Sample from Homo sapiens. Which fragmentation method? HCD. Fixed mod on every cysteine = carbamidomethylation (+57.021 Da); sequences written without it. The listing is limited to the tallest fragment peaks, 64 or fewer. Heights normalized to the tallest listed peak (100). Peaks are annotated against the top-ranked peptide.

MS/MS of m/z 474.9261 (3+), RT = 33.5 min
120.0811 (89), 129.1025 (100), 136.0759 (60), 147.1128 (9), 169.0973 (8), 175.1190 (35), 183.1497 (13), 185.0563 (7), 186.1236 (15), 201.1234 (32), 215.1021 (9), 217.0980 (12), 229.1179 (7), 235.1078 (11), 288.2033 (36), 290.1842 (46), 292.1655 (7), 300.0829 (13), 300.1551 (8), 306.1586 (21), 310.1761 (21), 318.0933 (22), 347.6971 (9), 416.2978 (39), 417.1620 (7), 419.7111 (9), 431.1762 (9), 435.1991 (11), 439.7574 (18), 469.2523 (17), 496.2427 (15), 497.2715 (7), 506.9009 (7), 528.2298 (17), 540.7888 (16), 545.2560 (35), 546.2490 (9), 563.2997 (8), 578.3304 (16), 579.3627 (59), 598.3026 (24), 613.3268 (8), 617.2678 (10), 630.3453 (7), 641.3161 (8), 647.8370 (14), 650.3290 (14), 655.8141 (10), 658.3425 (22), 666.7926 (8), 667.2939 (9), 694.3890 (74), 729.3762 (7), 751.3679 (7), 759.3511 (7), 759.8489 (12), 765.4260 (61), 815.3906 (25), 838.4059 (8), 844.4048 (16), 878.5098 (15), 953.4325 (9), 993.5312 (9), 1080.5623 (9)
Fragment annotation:
y1: 175.1190
y2: 288.2033
y3: 416.2978
y4: 579.3627
y4(2+): 290.1842
y5: 694.3890
y5(2+): 347.6971
y6: 765.4260
y7: 878.5098
y7(2+): 439.7574
y8: 993.5312
y8(2+): 497.2715
y9: 1080.5623
y9(2+): 540.7888
y10(2+): 598.3026
y11(2+): 647.8370
b5: 545.2560
b6: 658.3425
b7: 729.3762
b8: 844.4048
b5-NH3: 528.2298
b6-NH3: 641.3161
a6: 630.3453
precursor-NH3(3+): 469.2523
int DL-CO: 201.1234
int VD: 215.1021
int DL: 229.1179
int YK: 292.1655
int DSD-H2O: 300.0829
int DLA: 300.1551
int DSD: 318.0933
int VDSD: 417.1620
int DSDL: 431.1762
imm. Y: 136.0759
Shortlist:
#1 KVDSDLADYKLR, very strong, 99%
PTMs: none | Formula: C62H103N17O21 | Matched intensity: 60% | Cleavages seen: 11 of 11 | Protein's organism: Homo sapiens